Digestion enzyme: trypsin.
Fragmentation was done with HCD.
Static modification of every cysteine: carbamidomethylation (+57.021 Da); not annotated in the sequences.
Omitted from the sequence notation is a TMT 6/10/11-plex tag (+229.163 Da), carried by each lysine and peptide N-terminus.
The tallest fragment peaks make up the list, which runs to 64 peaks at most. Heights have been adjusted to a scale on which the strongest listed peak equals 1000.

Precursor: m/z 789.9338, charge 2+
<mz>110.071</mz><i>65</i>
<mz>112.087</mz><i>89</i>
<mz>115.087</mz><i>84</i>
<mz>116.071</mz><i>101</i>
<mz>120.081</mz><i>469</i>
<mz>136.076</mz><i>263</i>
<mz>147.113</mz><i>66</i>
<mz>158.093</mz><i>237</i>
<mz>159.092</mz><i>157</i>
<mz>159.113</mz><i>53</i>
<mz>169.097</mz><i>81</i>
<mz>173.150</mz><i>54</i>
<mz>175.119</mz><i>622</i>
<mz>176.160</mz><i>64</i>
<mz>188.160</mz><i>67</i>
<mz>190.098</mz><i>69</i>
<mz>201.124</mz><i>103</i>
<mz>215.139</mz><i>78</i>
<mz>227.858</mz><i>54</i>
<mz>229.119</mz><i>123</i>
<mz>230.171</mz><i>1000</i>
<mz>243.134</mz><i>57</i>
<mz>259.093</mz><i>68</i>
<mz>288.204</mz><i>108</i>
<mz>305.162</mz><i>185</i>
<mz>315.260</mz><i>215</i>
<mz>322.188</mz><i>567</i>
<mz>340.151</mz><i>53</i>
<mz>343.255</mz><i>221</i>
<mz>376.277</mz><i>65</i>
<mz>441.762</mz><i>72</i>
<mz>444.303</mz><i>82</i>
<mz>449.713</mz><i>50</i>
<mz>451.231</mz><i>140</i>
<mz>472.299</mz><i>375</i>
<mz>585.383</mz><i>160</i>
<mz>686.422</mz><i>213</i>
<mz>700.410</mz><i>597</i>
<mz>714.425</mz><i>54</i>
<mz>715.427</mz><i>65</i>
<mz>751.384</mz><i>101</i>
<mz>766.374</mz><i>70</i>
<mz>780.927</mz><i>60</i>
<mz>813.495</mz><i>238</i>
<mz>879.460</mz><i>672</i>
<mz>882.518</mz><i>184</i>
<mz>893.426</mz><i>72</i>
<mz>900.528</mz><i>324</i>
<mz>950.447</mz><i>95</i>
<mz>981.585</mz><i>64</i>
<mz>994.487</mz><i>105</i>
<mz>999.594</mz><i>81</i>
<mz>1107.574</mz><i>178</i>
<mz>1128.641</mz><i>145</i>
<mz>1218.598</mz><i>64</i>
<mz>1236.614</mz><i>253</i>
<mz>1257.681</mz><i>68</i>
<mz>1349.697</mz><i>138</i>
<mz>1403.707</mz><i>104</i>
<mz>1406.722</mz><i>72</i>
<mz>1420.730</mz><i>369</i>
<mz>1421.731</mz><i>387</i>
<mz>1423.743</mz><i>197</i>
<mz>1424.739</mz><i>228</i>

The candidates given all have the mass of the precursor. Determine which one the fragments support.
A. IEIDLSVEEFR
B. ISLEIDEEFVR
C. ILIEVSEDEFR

A = IEIDLSVEEFR. Match counts for b and y ions: 17 for A, 4 for B and 7 for C.

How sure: 99%
Peak assignments:
- imm R-17, 112.087
- imm F, 120.081
- y1-17, 158.093
- y1, 175.119
- int LS, 201.124
- int EI-28, 215.139
- int ID, 229.119
- whole tag, 230.171
- int EI, 243.134
- int EE, 259.093
- y2-17, 305.162
- a1, 315.260
- y2, 322.188
- b1, 343.255
- a2, 444.303
- y3, 451.231
- b2, 472.299
- b3, 585.383
- b4, 700.410
- y6, 766.374
- precursor-18(2+), 780.927
- b5, 813.495
- y7, 879.460
- b6-18, 882.518
- b6, 900.528
- b7-18, 981.585
- y8, 994.487
- b7, 999.594
- y9, 1107.574
- b8, 1128.641
- y10-18, 1218.598
- y10, 1236.614
- b9, 1257.681